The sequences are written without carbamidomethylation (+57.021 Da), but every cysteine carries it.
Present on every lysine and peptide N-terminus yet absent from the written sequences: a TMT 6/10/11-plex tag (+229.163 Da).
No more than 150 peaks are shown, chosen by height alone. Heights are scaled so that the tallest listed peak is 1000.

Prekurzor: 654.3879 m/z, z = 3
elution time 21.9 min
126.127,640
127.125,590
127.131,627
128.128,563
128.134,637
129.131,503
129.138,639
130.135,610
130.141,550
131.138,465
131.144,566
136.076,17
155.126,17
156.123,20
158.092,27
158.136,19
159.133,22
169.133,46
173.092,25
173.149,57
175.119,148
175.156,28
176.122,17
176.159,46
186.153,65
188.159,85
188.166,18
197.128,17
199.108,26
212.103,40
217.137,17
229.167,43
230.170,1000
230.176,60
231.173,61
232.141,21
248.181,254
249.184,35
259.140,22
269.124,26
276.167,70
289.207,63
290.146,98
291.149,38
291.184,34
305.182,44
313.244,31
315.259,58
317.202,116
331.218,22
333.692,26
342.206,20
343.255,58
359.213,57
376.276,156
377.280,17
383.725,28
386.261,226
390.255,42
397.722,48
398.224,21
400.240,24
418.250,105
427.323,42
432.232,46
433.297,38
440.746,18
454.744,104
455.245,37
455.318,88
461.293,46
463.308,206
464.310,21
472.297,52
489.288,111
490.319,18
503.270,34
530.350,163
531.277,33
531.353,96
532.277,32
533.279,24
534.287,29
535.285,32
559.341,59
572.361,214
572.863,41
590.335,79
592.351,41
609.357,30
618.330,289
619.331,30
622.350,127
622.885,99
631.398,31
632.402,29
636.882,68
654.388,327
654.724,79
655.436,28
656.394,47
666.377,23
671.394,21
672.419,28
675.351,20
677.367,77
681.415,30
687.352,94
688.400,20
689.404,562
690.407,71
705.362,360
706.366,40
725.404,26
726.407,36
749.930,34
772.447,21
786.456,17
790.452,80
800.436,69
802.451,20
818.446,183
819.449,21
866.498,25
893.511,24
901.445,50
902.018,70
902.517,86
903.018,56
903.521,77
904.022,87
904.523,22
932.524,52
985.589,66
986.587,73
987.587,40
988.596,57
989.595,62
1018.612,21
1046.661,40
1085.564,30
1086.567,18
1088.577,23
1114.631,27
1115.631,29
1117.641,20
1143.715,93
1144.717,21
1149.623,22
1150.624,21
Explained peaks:
y1 376.276
y2 463.308
y3 592.351
y4 689.404
y5 1046.661
y6 1143.715
y6^2+ 572.361
y8^2+ 672.419
b1 317.202
b2 418.250
b3 489.288
b4 618.330
b5 705.362
b6 818.446
b8^2+ 636.882
b10^2+ 749.930
y4-H2O 671.394
b2-H2O 400.240
b5-H2O 687.352
b6-H2O 800.436
a1 289.207
a2 390.255
a3 461.293
a4 590.335
a5 677.367
a6 790.452
p^3+ 654.388
int. SLPK 655.436
int. PKPE 681.415
tag ion 230.170
reporter 126.127
reporter 127.125
reporter 127.131
reporter 128.128
reporter 128.134
reporter 129.131
reporter 129.138
reporter 130.135
reporter 130.141
reporter 131.138
reporter 131.144
tag ion M+1 231.173
y1 M+1 377.280
y2 M+1 464.310
y6^2+ M+1 572.863
b4 M+1 619.331
p^3+ M+1 654.724
y4 M+1 690.407
b5 M+1 706.366
b6 M+1 819.449
y6 M+1 1144.717
Possible peptides:
1) STAESLPKPESK (confidence 0.99)
Modified residues: only the fixed ones
Theoretical neutral mass: 1960.1449 Da
Error: -1.6 ppm
Matched intensity: 71%
Bond coverage: 11 of 11
Protein match: Oxysterol-binding protein (Osbp2, D3ZHG4)
Position in protein: 122-133
Species: Rattus norvegicus

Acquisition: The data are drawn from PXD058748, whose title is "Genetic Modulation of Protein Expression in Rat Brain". The sample analysed here came from Rattus norvegicus. Sample conditions: material: whole brain. Cleavage enzyme: trypsin. The instrument in this experiment was Orbitrap Fusion; ions were fragmented by HCD.